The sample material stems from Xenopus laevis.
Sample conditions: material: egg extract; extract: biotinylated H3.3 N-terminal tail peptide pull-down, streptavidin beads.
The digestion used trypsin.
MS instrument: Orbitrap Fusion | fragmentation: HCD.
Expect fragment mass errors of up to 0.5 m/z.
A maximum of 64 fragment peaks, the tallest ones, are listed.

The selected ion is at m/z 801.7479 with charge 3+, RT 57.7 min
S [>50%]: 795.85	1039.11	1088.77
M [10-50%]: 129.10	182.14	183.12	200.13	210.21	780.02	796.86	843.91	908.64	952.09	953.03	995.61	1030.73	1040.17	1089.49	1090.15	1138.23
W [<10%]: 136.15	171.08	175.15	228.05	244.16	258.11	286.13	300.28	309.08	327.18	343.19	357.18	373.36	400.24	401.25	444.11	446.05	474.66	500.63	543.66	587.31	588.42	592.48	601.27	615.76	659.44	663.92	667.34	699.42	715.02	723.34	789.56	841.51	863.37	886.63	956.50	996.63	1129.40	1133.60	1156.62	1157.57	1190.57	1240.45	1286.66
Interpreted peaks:
- 175.15: y1
- 444.11: y3
- 400.24: y6²⁺
- 615.76: y10²⁺
- 659.44: y11²⁺
- 723.34: y12²⁺
- 780.02: y13²⁺
- 843.91: y14²⁺
- 908.64: y15²⁺
- 952.09: y16²⁺
- 995.61: y17²⁺
- 1039.11: y18²⁺
- 1088.77: y19²⁺
- 1138.23: y20²⁺
- 228.05: b2
- 327.18: b3
- 587.31: b11²⁺
- 210.21: b2-H2O
- 699.42: b7-H2O
- 1156.62: b11-NH3
- 200.13: a2
- 795.85: prec-H2O³⁺
- 1157.57: b11-NH3 isotope
Proposed sequence: QVVSSSEQLQSCQAEIIELRR 0.99
Molecular formula: C99H171N31O36S | Calculated mass: 2402.2224 Da | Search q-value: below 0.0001 | Order taken from the database: C12-E15, I16-E18, L19-R20